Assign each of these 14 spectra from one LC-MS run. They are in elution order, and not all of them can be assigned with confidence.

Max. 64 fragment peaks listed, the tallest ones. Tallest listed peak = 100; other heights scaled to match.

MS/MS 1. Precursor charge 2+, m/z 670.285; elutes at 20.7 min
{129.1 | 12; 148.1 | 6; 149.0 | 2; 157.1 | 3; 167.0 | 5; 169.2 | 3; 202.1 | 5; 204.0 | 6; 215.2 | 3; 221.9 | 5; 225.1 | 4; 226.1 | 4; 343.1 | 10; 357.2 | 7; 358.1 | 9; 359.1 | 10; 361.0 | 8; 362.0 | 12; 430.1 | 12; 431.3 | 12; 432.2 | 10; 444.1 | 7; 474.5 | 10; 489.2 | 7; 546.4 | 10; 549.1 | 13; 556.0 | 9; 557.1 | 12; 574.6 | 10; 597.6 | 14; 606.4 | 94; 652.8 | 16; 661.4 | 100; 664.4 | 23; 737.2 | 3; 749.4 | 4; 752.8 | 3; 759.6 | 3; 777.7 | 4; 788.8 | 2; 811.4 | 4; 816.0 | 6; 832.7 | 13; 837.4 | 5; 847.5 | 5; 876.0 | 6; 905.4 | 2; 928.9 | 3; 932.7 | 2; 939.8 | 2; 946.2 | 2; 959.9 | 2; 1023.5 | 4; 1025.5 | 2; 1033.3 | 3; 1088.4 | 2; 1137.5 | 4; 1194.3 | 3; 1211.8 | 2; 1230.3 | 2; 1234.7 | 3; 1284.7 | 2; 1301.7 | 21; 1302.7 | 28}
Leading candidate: unidentified

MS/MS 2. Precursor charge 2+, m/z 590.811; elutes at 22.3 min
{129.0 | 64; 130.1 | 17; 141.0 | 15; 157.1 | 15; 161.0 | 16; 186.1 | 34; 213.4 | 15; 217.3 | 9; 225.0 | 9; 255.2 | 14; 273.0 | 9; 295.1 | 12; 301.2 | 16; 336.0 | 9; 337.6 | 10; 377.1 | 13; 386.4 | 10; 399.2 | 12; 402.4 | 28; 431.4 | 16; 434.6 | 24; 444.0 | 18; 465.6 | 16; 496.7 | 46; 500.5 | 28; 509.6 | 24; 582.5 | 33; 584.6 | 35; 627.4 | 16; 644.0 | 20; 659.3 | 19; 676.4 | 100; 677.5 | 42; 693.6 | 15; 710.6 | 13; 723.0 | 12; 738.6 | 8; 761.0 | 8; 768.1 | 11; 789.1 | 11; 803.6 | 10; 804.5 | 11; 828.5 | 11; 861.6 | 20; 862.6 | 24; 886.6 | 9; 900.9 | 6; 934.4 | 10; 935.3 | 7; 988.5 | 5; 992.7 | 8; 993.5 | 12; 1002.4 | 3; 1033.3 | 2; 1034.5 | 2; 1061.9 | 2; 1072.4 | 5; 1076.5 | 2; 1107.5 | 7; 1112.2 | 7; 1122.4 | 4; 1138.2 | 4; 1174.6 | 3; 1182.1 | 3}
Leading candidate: STMGKPQRLY
Confidence in the match: good, 90%
Assigned peaks: [(676.4, "y5"), (496.7, "y8²⁺"), (677.5, "y5 13C"), (500.5, "b9²⁺"), (861.6, "y7"), (659.3, "y5-NH3"), (161.0, "a2"), (431.4, "y7²⁺"), (377.1, "b4"), (295.1, "y2"), (804.5, "y6"), (886.6, "b8"), (992.7, "y8"), (1076.5, "y9-NH3")]

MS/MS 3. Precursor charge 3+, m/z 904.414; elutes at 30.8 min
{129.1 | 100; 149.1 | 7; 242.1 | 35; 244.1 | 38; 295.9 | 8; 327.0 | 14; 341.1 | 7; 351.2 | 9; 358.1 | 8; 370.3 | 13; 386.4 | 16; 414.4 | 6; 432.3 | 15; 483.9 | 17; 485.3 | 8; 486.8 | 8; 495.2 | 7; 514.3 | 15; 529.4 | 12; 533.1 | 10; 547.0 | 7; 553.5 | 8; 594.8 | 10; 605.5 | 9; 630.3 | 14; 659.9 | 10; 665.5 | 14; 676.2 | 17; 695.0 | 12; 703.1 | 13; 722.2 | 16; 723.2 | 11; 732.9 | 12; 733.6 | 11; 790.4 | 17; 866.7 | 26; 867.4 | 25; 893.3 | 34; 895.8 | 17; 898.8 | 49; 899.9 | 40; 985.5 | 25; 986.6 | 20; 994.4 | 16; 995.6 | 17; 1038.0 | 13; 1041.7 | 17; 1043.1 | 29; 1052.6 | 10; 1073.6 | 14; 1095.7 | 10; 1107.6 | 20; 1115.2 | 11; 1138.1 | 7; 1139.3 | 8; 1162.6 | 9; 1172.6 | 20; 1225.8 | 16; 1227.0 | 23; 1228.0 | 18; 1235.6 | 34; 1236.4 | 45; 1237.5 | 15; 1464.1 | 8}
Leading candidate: none found

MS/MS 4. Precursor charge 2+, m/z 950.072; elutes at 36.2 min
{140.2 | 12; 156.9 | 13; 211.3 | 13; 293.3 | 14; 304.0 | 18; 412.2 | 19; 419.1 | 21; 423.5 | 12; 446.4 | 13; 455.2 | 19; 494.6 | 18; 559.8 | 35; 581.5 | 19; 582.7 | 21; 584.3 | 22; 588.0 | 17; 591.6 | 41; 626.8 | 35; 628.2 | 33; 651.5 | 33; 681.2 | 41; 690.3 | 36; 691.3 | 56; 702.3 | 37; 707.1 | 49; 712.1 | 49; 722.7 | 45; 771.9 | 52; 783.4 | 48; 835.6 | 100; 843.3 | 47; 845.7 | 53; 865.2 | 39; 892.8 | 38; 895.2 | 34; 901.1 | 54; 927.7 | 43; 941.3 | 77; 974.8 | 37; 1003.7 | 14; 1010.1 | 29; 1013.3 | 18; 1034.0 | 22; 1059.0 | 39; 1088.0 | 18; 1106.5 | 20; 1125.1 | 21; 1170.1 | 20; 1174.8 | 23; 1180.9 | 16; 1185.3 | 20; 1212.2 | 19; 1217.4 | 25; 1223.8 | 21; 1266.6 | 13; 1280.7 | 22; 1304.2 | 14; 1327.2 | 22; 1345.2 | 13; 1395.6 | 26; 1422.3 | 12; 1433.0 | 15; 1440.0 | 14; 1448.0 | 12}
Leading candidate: not identified

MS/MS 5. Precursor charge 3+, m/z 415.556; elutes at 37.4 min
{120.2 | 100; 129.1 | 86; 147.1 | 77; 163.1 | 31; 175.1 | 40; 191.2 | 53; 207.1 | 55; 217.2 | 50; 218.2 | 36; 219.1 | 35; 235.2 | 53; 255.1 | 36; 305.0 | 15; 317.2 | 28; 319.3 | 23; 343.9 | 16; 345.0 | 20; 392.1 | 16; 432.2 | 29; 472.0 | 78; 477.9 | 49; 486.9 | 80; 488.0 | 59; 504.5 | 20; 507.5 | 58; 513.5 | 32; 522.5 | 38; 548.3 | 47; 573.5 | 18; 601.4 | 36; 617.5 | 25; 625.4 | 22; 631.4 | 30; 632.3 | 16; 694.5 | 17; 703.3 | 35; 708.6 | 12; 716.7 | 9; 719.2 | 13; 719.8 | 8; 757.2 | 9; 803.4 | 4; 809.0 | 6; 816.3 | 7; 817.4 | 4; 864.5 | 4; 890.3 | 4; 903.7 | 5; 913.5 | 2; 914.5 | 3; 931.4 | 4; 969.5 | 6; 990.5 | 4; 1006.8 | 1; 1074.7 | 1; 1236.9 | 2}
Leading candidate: unidentified

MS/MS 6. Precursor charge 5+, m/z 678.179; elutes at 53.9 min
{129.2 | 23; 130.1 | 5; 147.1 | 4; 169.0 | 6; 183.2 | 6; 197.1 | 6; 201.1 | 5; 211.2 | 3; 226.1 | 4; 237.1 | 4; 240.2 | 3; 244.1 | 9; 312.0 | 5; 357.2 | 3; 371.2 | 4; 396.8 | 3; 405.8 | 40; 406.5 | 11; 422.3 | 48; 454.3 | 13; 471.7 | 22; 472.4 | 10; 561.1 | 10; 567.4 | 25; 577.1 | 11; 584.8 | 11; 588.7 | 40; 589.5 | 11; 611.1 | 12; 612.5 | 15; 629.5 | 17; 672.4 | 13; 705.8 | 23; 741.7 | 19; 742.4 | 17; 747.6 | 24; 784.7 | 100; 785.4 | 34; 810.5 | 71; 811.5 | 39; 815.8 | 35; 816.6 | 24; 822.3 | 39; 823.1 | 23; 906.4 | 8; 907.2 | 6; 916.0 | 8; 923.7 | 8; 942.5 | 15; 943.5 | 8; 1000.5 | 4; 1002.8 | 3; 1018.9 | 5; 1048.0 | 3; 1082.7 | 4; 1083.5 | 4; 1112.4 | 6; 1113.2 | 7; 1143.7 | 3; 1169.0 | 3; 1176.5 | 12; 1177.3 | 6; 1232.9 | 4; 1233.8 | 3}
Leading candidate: KGYEEVHVPALKPKPFGSEEQLLPVEKLPK
Confidence in the match: good, 90%
Assigned peaks: [(784.7, "b21³⁺"), (810.5, "y7"), (422.3, "b7²⁺"), (405.8, "y7²⁺"), (811.5, "y7 13C"), (822.3, "b22³⁺"), (815.8, "y22³⁺"), (129.2, "y1-H2O"), (471.7, "b8²⁺"), (942.5, "b8"), (612.5, "b11²⁺"), (1176.5, "b21²⁺"), (244.1, "y2"), (923.7, "y8"), (943.5, "b8 13C"), (169.0, "b2-NH3"), (1112.4, "b20²⁺"), (147.1, "y1"), (226.1, "y2-H2O"), (1232.9, "b22²⁺")]

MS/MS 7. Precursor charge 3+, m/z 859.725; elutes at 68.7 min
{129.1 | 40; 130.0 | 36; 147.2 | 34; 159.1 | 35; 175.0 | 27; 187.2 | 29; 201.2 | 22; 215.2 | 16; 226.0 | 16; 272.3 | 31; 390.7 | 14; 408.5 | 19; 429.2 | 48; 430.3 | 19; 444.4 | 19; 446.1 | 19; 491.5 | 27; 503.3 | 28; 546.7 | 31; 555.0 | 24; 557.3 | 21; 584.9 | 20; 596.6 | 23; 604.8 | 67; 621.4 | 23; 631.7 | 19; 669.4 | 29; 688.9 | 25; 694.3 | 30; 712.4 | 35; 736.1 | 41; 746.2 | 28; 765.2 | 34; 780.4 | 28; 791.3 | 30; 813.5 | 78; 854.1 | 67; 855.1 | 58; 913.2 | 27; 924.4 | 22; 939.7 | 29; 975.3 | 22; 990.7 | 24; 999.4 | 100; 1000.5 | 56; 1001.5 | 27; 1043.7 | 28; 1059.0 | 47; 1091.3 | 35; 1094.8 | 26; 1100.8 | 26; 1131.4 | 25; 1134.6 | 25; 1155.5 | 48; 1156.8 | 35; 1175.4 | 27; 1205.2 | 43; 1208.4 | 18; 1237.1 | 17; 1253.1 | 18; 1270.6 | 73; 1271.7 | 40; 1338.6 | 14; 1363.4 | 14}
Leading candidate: unknown

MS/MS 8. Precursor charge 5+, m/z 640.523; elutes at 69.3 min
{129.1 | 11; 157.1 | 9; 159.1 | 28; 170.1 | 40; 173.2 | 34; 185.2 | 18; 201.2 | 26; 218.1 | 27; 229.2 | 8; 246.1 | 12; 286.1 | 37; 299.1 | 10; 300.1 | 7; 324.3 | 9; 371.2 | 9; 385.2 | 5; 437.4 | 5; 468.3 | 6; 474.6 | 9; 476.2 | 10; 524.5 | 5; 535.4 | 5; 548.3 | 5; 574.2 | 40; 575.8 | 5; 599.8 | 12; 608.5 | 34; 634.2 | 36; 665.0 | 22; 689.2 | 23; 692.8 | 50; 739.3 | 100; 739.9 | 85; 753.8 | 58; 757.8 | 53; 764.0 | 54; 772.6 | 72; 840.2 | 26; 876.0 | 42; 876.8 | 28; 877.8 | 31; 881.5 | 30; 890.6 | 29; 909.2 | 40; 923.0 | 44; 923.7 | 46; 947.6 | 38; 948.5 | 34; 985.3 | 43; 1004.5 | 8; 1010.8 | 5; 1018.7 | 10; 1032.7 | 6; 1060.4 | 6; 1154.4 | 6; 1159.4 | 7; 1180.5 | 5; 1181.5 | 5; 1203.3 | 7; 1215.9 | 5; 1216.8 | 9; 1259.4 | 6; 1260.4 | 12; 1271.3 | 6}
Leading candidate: none found

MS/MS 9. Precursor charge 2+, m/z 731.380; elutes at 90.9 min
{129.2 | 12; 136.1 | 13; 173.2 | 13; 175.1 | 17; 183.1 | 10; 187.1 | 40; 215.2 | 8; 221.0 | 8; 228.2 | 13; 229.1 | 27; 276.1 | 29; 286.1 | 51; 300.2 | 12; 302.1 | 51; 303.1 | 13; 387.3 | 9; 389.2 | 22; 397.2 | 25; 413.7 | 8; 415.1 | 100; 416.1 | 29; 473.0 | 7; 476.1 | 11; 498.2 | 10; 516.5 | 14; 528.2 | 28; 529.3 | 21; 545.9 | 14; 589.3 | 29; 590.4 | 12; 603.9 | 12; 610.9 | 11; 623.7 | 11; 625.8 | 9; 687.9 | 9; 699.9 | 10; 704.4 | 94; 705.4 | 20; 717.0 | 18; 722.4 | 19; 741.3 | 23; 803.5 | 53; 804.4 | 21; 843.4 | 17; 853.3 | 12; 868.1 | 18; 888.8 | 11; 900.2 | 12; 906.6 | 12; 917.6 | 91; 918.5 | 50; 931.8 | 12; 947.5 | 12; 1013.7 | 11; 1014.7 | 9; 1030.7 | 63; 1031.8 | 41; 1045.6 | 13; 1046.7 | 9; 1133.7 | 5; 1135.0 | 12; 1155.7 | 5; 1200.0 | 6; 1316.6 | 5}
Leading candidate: unassigned

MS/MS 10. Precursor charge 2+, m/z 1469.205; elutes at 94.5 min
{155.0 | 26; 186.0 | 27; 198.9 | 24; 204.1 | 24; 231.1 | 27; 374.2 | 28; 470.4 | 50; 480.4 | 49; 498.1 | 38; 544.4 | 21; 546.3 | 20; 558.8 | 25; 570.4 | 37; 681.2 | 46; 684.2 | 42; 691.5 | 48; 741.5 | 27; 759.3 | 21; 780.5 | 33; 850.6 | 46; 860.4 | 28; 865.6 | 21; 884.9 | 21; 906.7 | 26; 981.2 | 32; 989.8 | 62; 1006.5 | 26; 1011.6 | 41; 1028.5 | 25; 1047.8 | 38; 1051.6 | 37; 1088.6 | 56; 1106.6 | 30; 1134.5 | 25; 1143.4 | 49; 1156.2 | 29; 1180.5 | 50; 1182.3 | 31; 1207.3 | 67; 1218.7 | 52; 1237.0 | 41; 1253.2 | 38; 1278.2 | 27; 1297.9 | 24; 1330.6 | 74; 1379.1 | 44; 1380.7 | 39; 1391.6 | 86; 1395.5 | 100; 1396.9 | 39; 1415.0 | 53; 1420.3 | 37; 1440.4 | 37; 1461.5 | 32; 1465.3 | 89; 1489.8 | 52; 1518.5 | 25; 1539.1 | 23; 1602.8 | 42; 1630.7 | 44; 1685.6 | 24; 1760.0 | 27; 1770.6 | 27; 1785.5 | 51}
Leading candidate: not identified

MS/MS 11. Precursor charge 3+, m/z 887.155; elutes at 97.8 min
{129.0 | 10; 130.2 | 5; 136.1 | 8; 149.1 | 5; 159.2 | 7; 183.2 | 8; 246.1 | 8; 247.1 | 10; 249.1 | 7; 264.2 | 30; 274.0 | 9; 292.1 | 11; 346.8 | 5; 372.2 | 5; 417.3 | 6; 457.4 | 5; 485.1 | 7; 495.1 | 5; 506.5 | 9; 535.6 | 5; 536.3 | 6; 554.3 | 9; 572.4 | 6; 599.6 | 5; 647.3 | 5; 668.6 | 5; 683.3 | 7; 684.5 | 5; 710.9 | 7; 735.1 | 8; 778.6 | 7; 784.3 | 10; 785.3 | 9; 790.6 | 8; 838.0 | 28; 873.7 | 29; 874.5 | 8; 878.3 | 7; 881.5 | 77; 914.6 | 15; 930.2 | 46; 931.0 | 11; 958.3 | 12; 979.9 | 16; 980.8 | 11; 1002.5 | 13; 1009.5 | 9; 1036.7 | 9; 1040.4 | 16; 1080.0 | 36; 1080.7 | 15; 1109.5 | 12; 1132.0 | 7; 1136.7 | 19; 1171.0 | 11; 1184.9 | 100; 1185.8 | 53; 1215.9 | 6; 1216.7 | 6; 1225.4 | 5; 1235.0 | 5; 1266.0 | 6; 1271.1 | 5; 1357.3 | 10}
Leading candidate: QYPISLVLAPTRELAVQIYEEAR
Confidence in the match: good, 90%
Assigned peaks: [(1184.9, "y21²⁺"), (881.5, "precursor-H2O³⁺"), (930.2, "y16²⁺"), (1080.0, "y19²⁺"), (264.2, "a2"), (873.7, "y15²⁺"), (838.0, "y14²⁺"), (979.9, "y17²⁺"), (914.6, "b8"), (292.1, "b2"), (784.3, "b7-NH3 or y21-H2O³⁺"), (274.0, "b2-H2O"), (735.1, "b13²⁺"), (246.1, "y2"), (136.1, "imm. Y"), (572.4, "b5-NH3"), (372.2, "b3-NH3")]

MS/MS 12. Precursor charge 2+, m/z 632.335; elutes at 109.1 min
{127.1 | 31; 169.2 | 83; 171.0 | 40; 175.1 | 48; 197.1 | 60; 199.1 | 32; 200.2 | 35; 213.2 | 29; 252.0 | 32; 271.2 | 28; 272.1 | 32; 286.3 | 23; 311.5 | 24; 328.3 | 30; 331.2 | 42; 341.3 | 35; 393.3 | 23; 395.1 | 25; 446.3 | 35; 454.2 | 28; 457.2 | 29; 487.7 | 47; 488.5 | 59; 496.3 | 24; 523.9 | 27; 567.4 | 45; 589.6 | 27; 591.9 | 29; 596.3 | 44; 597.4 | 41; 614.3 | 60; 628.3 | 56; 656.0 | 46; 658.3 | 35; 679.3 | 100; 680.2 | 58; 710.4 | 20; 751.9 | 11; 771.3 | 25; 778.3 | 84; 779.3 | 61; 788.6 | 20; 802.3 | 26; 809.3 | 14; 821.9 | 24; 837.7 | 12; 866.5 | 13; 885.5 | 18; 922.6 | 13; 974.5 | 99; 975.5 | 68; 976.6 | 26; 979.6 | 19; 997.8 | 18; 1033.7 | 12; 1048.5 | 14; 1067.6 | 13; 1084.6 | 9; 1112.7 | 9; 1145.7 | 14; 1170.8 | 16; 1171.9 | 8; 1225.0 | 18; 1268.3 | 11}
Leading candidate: no confident match

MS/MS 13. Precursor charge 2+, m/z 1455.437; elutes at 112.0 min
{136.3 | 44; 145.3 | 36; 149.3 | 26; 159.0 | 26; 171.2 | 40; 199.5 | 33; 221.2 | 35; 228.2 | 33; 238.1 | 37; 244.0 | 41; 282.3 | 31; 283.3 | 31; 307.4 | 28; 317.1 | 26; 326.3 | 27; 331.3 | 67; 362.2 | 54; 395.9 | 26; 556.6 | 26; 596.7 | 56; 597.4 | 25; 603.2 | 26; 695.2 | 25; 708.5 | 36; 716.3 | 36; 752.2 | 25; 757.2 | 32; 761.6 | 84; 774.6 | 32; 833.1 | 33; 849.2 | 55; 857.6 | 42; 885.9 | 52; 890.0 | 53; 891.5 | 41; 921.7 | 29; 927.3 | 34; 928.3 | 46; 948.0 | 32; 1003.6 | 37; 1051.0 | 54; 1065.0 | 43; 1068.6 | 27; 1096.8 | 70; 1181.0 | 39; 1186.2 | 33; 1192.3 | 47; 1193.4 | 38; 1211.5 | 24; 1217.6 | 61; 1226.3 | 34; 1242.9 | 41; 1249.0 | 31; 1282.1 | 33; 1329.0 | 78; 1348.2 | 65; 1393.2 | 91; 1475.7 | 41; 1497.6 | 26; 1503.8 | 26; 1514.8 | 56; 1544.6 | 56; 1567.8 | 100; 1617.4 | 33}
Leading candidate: unassigned

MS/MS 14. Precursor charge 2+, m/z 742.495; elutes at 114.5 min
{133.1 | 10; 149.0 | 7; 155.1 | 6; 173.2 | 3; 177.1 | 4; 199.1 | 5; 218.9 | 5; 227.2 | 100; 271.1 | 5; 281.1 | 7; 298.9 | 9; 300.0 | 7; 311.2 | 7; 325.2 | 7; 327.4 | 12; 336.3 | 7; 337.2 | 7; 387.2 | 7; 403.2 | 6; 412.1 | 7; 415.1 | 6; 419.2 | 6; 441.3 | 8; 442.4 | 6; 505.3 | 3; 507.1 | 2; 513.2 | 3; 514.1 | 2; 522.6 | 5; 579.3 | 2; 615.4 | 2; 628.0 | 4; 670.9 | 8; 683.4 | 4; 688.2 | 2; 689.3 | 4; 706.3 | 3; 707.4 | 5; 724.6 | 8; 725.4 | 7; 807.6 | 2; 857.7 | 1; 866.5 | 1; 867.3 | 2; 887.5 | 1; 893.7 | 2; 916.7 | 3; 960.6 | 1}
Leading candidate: no reliable match

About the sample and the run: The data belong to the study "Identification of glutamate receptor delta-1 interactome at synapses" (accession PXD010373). The origin of the sample is Mus musculus. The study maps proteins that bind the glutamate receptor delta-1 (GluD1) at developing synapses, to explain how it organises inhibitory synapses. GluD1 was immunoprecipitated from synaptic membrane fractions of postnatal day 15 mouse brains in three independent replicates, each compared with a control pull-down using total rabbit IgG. Sample details: strain: Swiss; material: brain synaptic membrane fraction; time: postnatal day 15; extract: immunoprecipitation, on-bead tryptic digest. Proteolysis: trypsin. The peptide ions were fragmented by HCD; the mass spectrometer was Orbitrap Fusion Lumos. Fragment m/z values are accurate only to about 0.5.